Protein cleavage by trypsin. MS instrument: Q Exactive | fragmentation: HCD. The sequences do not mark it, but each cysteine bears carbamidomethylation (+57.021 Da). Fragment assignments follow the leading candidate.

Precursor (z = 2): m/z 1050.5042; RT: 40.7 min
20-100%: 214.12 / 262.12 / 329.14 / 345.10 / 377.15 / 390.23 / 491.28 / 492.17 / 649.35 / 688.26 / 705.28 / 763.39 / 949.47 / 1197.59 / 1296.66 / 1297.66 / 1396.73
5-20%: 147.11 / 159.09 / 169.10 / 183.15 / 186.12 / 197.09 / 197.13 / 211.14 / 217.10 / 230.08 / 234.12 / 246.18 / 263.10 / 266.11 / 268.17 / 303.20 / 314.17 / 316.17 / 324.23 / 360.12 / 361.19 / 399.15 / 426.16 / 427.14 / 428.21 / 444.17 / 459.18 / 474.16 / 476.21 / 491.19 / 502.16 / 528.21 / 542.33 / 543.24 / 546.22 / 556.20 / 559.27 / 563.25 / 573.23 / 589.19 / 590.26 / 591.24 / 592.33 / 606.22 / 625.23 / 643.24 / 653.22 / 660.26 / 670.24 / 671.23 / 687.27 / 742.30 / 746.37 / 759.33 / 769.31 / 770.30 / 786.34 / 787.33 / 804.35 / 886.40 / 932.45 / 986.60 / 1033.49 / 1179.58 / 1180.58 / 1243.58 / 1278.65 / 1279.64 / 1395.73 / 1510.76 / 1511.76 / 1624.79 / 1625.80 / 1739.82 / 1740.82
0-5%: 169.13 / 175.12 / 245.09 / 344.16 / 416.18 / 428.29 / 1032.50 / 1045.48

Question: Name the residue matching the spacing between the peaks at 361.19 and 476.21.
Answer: The two peaks differ by 115.02; this matches aspartate (D), residue mass 115.03.

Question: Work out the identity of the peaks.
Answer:
147.11	y1
159.09	imm. W
186.12	a2
197.09	b2-17
214.12	b2
230.08	DN internal
234.12	NF-28 internal
246.18	y2
262.12	NF internal
263.10	FD internal
303.20	y3
314.17	DVV internal
329.14	NDV internal
344.16	b3-17
345.10	DND internal
361.19	b3
377.15	NFD internal
390.23	y4
428.21	NDVV internal
444.17	DNDV internal
459.18	b4-17
476.21	b4
491.19	NFDN internal
491.28	y5
492.17	FDND internal
573.23	b5-17
590.26	b5
592.33	y6
649.35	y7
687.27	b6-18
688.26	b6-17
705.28	b6
746.37	y8-17
763.39	y8
786.34	b7-18
787.33	b7-17
804.35	b7
886.40	b8-17
932.45	y9-17
949.47	y9
1032.50	y10-18
1033.49	y10-17
1179.58	y11-18
1180.58	y11-18 isotope
1197.59	y11
1278.65	y12-18
1279.64	y12-17
1296.66	y12
1297.66	y12 isotope
1395.73	y13
1396.73	y13 isotope
1510.76	y14
1511.76	y14 isotope
1624.79	y15
1739.82	y16
1740.82	y16 isotope

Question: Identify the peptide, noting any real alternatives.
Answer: VNFDNDVVFTWNGTTSGVK
Assignment confidence: near certain, 99%
Other contenders: none

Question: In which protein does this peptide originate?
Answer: phosphoserine transaminase (Cthe_0295, A3DC54, Acetivibrio thermocellus), residues 130 to 148.

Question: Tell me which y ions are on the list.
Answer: y1, y2, y3, y4, y5, y6, y7, y8, y9, y11, y12, y13, y14, y15 and y16.

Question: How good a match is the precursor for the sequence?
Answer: With a calculated m/z of 1050.5053, the error comes to -1.0 ppm.

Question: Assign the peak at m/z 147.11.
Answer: The ion observed at m/z 147.11 is y1. It represents the last residue (K), charge 1+.